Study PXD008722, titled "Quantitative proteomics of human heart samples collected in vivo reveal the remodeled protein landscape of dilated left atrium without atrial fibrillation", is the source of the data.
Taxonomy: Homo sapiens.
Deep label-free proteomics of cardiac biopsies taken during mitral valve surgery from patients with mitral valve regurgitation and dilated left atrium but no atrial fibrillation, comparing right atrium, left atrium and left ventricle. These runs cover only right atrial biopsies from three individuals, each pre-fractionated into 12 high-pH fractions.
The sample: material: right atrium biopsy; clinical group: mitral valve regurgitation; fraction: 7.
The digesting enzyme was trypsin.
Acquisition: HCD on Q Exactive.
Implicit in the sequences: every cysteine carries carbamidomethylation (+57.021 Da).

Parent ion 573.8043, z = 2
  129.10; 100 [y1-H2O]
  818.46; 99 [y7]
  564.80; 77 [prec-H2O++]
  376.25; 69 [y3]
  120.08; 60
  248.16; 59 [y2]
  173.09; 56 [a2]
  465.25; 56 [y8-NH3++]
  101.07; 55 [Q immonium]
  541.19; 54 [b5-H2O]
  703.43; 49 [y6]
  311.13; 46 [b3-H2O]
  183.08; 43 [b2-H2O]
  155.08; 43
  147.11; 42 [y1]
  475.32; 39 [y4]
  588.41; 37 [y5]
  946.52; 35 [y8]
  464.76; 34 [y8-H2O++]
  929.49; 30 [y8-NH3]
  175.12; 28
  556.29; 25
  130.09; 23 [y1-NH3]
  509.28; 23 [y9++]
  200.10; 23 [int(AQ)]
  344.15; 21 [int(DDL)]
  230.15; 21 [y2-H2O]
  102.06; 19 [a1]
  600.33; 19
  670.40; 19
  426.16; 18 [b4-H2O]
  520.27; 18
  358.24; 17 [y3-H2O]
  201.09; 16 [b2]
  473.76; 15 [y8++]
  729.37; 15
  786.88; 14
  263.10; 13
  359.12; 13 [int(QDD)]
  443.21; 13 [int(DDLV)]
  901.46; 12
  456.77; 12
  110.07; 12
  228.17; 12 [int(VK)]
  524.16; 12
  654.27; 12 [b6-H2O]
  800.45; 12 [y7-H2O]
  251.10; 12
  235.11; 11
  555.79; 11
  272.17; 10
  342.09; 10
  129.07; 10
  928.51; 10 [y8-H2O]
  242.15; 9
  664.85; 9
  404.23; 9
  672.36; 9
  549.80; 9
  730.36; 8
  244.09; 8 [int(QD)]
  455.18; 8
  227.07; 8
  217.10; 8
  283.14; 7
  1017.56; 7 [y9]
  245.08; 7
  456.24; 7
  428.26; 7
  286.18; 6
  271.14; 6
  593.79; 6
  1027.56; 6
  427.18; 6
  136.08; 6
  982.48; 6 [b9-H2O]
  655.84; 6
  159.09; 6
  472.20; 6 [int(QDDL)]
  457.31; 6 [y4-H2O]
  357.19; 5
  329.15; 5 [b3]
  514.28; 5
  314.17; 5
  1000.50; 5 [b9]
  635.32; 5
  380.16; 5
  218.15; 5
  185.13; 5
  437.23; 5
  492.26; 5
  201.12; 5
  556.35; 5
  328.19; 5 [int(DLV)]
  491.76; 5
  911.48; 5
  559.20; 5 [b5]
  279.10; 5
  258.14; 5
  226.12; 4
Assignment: EAQDDLVKTK [99%]
Modifications: none; Elemental formula: C48H83N13O19; Calculated mass: 1145.5928 Da; Mass error: +1.1 ppm; From protein: Ezrin (EZR, P15311); Position in protein: 451-460; Observed mass: 1145.594 Da; Residues the ladder does not order: none